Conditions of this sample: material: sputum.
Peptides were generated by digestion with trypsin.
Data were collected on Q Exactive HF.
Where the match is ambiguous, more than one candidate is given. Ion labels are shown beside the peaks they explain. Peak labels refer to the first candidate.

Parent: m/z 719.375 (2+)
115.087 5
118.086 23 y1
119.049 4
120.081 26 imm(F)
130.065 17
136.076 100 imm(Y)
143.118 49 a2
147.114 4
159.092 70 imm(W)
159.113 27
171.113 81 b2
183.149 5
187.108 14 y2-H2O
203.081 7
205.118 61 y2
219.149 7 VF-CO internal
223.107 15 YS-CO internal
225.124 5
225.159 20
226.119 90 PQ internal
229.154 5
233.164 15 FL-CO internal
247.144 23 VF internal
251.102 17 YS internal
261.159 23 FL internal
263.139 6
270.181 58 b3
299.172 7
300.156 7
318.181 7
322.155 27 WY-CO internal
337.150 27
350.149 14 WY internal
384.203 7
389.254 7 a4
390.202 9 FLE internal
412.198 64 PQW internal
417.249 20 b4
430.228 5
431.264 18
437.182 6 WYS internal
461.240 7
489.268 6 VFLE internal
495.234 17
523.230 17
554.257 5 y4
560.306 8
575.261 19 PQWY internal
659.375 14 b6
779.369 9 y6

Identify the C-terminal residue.
Valine, i.e. V.

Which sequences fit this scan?
AVVFLEPQWYSV
Estimated probability: 99%

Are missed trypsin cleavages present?
No.

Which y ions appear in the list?
y1, y2, y4 and y6.